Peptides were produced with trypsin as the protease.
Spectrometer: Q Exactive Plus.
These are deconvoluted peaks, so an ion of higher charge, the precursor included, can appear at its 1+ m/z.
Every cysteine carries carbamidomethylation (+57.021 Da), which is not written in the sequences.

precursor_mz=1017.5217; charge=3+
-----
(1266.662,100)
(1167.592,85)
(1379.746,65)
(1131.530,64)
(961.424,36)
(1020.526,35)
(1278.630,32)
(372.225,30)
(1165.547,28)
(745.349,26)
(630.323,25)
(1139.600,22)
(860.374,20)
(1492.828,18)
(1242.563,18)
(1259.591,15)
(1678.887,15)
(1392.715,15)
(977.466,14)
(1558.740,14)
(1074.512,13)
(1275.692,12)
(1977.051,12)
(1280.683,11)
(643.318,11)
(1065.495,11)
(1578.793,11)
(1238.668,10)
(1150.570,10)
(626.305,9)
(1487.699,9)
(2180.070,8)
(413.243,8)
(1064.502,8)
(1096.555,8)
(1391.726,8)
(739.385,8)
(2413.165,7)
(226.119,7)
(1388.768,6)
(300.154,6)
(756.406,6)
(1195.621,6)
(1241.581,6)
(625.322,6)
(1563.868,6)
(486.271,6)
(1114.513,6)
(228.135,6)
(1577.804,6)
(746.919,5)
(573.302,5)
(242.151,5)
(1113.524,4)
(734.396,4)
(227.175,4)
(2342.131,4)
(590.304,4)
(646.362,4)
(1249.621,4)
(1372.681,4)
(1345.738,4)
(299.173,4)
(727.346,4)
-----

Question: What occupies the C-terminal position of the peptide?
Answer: Lysine (K).

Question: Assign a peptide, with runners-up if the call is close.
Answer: VALQQTHNQFVLIADLQGLTDN(deam)GSNPQK (high)

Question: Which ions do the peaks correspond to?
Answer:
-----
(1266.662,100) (b11)
(1167.592,85) (b10)
(1379.746,65) (b12)
(1131.530,64) (y11)
(961.424,36) (y9)
(1020.526,35) (b9)
(1278.630,32) (unknown)
(372.225,30) (y3)
(1165.547,28) (unknown)
(745.349,26) (y7)
(630.323,25) (y6)
(1139.600,22) (a10)
(860.374,20) (y8)
(1492.828,18) (b13)
(1242.563,18) (y12-NH3)
(1259.591,15) (y12)
(1678.887,15) (b15)
(1392.715,15) (unknown)
(977.466,14) (unknown)
(1558.740,14) (y15)
(1074.512,13) (y10)
(1275.692,12) (unknown)
(1977.051,12) (b18)
(1280.683,11) (unknown)
(643.318,11) (unknown)
(1065.495,11) (unknown)
(1578.793,11) (unknown)
(1238.668,10) (a11)
(1150.570,10) (b10-NH3)
(626.305,9) (unknown)
(1487.699,9) (y14)
(2180.070,8) (unknown)
(413.243,8) (int. LIAD)
(1064.502,8) (unknown)
(1096.555,8) (unknown)
(1391.726,8) (unknown)
(739.385,8) (unknown)
(2413.165,7) (unknown)
(226.119,7) (int. PQ)
(1388.768,6) (unknown)
(300.154,6) (int. IAD)
(756.406,6) (unknown)
(1195.621,6) (unknown)
(1241.581,6) (y12-H2O)
(625.322,6) (b11-NH3(2+))
(1563.868,6) (b14)
(486.271,6) (y4)
(1114.513,6) (y11-NH3)
(228.135,6) (unknown)
(1577.804,6) (unknown)
(746.919,5) (b13(2+))
(573.302,5) (y5)
(242.151,5) (int. LQ)
(1113.524,4) (y11-H2O)
(734.396,4) (unknown)
(227.175,4) (int. LI)
(2342.131,4) (unknown)
(590.304,4) (unknown)
(646.362,4) (unknown)
(1249.621,4) (unknown)
(1372.681,4) (y13)
(1345.738,4) (unknown)
(299.173,4) (int. LQG)
(727.346,4) (y7-H2O)
-----

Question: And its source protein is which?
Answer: Tryptophan--tRNA ligase (WP5S18C02_06740, A0A6S5JQC3), residues 29 to 56 (not unique: other genes encoding it, 4).

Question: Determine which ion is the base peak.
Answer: You are looking at b11 at m/z 1266.662, which corresponds to the first 11 residues (VALQQTHNQFV), charge 1+.